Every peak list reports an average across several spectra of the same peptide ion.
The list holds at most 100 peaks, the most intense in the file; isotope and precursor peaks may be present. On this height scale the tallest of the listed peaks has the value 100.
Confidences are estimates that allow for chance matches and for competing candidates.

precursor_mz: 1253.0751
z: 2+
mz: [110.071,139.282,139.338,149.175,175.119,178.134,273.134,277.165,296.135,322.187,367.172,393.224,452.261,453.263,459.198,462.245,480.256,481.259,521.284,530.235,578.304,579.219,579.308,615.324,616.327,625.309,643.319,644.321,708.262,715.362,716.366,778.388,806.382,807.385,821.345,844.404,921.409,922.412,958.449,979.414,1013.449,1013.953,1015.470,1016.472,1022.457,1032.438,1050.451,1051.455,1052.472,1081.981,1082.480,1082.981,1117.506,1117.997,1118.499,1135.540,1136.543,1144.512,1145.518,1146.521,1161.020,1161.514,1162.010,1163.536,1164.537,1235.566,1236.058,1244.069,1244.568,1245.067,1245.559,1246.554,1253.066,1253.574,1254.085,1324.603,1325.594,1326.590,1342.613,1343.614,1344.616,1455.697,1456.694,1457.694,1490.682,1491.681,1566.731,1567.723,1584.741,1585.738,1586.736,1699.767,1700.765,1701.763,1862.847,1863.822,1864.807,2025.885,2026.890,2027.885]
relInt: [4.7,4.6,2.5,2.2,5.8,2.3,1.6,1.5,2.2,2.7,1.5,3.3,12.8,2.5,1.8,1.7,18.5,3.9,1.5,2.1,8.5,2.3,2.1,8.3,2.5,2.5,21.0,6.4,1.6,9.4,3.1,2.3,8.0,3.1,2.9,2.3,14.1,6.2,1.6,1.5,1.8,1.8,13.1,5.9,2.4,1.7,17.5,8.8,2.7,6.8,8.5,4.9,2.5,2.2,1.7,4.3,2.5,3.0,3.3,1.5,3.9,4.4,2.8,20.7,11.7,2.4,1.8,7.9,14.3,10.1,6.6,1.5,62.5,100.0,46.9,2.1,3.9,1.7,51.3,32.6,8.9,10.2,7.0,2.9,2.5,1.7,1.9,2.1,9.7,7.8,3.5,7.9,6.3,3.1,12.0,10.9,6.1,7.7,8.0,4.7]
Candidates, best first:
- LASAHYYDELPTEGNEHGQAFR: firm, 99%
PTMs: none; Elemental formula: C110H157N31O37; Calculated monoisotopic mass: 2504.1357 Da; Residues the ladder does not order: L1-A2, P11-T12
Peak assignments: 110.071 (imm(H)); 175.119 (y1); 296.135 (internal-SAH); 322.187 (y2); 367.172 (internal-ASAH); 393.224 (y3); 452.261 (a5); 453.263 (a5+i); 459.198 (internal-SAHY); 462.245 (b5-H2O); 480.256 (b5); 481.259 (b5+i); 521.284 (y4); 578.304 (y5); 579.219 (internal-HYYD); 579.308 (y5+i); 615.324 (a6); 616.327 (a6+i); 625.309 (b6-H2O); 643.319 (b6); 644.321 (b6+i); 715.362 (y6); 716.366 (y6+i); 778.388 (a7); 806.382 (b7); 807.385 (b7+i); 844.404 (y7); 921.409 (b8); 922.412 (b8+i); 958.449 (y8); 1013.449 (y17(2+)); 1013.953 (y17(2+)+i); 1015.470 (y9); 1016.472 (y9+i); 1022.457 (a9); 1032.438 (b9-H2O); 1050.451 (b9); 1051.455 (b9+i); 1052.472 (b9+2i); 1081.981 (y18(2+)); 1082.480 (y18(2+)+i); 1082.981 (y18(2+)+2i); 1117.506 (y19(2+)); 1117.997 (y19(2+)+i); 1118.499 (y19(2+)+2i); 1135.540 (a10); 1136.543 (a10+i); 1144.512 (y10); 1145.518 (b10-H2O); 1146.521 (b10-H2O+i); 1161.020 (y20(2+)); 1161.514 (y20(2+)+i); 1162.010 (y20(2+)+2i); 1163.536 (b10); 1164.537 (b10+i); 1244.069 (parent-H2O(2+)); 1244.568 (parent-NH3(2+)); 1245.067 (parent-NH3(2+)+i); 1245.559 (parent-NH3(2+)+2i); 1253.066 (parent(2+)); 1253.574 (parent(2+)+i); 1254.085 (parent(2+)+2i); 1324.603 (y12-H2O); 1325.594 (y12-NH3); 1326.590 (y12-NH3+i); 1342.613 (y12); 1343.614 (y12+i); 1344.616 (y12+2i); 1455.697 (y13); 1456.694 (y13+i); 1457.694 (y13+2i); 1490.682 (b13); 1491.681 (b13+i); 1566.731 (y14-H2O); 1567.723 (y14-NH3); 1584.741 (y14); 1585.738 (y14+i); 1586.736 (y14+2i); 1699.767 (y15); 1700.765 (y15+i); 1701.763 (y15+2i); 2025.885 (y17); 2026.890 (y17+i); 2027.885 (y17+2i)

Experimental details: The material is from Escherichia coli. Fragmentation technique: HCD.